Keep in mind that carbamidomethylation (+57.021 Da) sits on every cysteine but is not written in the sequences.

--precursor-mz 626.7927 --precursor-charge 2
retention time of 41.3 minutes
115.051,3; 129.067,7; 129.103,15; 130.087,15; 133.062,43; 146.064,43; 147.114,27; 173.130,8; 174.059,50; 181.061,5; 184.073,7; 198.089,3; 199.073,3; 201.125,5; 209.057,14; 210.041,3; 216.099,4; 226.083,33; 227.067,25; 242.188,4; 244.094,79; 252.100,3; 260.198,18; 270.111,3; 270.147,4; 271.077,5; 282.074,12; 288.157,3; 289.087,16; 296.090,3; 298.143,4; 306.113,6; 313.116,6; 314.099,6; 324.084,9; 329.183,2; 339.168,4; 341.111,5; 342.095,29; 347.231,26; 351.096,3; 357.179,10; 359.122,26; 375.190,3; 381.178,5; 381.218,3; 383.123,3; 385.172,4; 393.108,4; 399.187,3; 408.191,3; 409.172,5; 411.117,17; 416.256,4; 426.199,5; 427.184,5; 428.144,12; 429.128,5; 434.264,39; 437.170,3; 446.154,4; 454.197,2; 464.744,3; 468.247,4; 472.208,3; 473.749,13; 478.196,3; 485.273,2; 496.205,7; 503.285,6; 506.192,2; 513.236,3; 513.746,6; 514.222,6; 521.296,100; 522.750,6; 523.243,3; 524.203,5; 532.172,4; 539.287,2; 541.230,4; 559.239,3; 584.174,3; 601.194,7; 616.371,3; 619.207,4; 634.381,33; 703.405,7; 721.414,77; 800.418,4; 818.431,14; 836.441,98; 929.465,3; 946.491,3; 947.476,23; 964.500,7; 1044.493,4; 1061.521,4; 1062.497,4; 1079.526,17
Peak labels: y_1-18 at 129.103, y_1-17 at 130.087, a_1 at 146.064, y_1 at 147.114, SL-28 internal at 173.130, b_1 at 174.059, SL internal at 201.125, DQ-28 internal at 216.099, y_2-18 at 242.188, DQ internal at 244.094, y_2 at 260.198, SLS-18 internal at 270.147, b_2-18 at 271.077, SLS internal at 288.157, b_2 at 289.087, y_3 at 347.231, DQD internal at 359.122, SLSS internal at 375.190, y_4-18 at 416.256, y_4 at 434.264, DQDS internal at 446.154, y_9-18^2 at 473.749, y_5-18 at 503.285, y_5 at 521.296, b_4 at 532.172, b_5-18 at 601.194, y_6-18 at 616.371, b_5 at 619.207, y_6 at 634.381, y_7-18 at 703.405, y_7 at 721.414, y_8-18 at 818.431, y_8 at 836.441, y_9-18 at 946.491, y_9-17 at 947.476, y_9 at 964.500, y_10-18 at 1061.521, y_10-17 at 1062.497, y_10 at 1079.526
Candidates: {"[+42.0106]-MDQDSLSSSLK": "almost certain"}
Modifications: acetylation on the N-terminus
Chemical formula: C50H85N13O22S
Error: +4.4 ppm
Species: Homo sapiens

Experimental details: The sample was prepared from Homo sapiens. Digestion enzyme: trypsin. Fragmentation was done with HCD.